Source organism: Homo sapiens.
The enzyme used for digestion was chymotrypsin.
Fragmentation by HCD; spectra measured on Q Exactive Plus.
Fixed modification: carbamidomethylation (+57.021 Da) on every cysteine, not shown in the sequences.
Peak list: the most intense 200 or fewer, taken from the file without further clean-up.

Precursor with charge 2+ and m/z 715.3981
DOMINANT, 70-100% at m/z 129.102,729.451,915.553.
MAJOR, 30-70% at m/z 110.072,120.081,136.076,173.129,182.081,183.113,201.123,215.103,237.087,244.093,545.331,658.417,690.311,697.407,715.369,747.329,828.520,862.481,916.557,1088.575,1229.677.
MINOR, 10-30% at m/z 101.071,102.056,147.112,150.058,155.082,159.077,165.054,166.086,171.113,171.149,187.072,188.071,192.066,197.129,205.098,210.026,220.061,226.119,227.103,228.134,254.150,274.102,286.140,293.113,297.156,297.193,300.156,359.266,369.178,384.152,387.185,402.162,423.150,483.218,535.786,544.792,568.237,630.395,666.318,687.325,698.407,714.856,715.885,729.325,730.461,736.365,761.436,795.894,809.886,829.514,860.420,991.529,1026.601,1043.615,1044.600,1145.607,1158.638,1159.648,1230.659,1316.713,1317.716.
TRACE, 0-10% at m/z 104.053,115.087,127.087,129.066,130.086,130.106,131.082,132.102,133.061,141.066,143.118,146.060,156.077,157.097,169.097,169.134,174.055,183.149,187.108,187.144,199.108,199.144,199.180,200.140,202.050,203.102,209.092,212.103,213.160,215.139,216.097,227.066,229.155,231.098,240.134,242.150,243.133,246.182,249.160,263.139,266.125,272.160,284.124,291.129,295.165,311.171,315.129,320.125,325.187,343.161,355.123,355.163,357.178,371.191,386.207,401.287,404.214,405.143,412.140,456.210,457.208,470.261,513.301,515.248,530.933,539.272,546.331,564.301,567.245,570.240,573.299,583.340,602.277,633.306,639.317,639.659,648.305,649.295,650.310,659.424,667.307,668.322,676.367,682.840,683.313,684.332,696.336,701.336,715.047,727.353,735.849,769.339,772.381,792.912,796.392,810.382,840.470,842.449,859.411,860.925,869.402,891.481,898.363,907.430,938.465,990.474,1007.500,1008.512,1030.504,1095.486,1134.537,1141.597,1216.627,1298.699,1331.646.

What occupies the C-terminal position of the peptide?
That is lysine (K).

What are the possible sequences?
{"ISADQSVALGELVK": "high"}

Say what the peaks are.
147.112  y1+ +K
246.182  y2+ +V
359.266  y3+ +L
545.331  y5+ +GE
658.417  y6+ +L
729.451  y7+ +A
828.520  y8+ +V
915.553  y9+ +S
1043.615  y10+ +Q
1158.638  y11+ +D
1229.677  y12+ +A
1316.713  y13+ +S
201.123  b2+ +IS
272.160  b3+ +A
387.185  b4+ +D
515.248  b5+ +Q
602.277  b6+ +S
772.381  b8+ +VA
129.102  y1-H2O+
130.086  y1-NH3+
229.155  y2-NH3+
513.301  y10-H2O++
1298.699  y13-H2O+
183.113  b2-H2O+
254.150  b3-H2O+
369.178  b4-H2O+
173.129  a2+
242.150  int(ALG)
274.102  int(SAD)
300.156  int(LGE)
315.129  int(ADQ)
371.191  int(ALGE)
386.207  int(QSVA)
402.162  int(SADQ)
101.071  imm(Q)
102.056  imm(E)
130.106  y1-H2O+ isotope
546.331  y5+ isotope
659.424  y6+ isotope
730.461  y7+ isotope
916.557  y9+ isotope
1159.648  y11+ isotope
1317.716  y13+ isotope

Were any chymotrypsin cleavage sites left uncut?
Missed sites: 2, after L9 and L12.

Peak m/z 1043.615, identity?
m/z 1043.615 corresponds to y10+, i.e. the last 10 residues (QSVALGELVK), charge 1+.

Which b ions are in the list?
b2, b3, b4, b5, b6 and b8.

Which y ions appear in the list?
y1, y2, y3, y5, y6, y7, y8, y9, y10, y11, y12 and y13.